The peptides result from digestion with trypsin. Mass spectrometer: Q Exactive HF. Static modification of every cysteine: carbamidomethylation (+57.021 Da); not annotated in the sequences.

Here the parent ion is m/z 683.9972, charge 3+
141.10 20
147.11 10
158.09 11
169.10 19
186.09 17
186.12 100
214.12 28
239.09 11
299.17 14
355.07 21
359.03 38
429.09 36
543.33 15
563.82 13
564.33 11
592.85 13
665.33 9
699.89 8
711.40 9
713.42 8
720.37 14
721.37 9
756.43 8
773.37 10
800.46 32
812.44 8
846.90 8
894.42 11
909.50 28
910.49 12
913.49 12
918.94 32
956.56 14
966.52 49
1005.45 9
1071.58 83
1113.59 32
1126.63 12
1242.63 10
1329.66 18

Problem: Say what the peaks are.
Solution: y(1) (147.11), a(2) (186.12), b(2) (214.12), y(5) (564.33), y(12)^2 (665.33), y(6) (711.40), y(14)^2 (773.37), y(7) (812.44), y(15)^2 (846.90), y(8) (909.50), y(17)^2 (918.94), y(9) (966.52), y(10) (1113.59), y(11) (1242.63), y(12) (1329.66)

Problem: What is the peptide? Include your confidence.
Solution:
#1 NVGSFSESEFGPTFTSTKK | 99%

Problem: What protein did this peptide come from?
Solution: Spore membrane component (BATR1942_09340, A0ABM5LYI6), residues 188 to 206.

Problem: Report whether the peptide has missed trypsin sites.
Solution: Uncut after K18; total 1.

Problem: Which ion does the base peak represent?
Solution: m/z 186.12 is a(2): the first 2 residues (NV), charge 1+, minus CO.

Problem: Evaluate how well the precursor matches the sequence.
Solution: Calculation gives m/z 683.9970, hence an error of +0.3 ppm.